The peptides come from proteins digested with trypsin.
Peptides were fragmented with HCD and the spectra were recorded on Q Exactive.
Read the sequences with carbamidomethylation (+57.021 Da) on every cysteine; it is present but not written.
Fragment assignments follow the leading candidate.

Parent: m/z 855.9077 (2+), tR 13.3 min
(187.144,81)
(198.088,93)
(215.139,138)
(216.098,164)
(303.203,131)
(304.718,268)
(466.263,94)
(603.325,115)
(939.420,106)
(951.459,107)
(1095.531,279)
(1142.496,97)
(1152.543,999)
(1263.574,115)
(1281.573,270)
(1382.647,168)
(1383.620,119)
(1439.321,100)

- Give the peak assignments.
  187.14 = a2, 198.09 = TN-H2O internal, 215.14 = b2, 216.10 = TN internal, 303.20 = y3, 466.26 = y4, 603.33 = y5, 951.46 = y8, 1095.53 = y10, 1152.54 = y11, 1263.57 = y12-H2O, 1281.57 = y12, 1382.65 = y13

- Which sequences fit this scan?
  ITNTEGGSFNSHYGVK - 99%

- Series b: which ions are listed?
  b2.

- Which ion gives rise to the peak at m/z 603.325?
  The identity of the m/z 603.325 peak is y5: the last 5 residues (HYGVK), charge 1+.

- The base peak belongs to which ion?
  Identity of m/z 1152.543: y11 - the last 11 residues (GGSFNSHYGVK), charge 1+.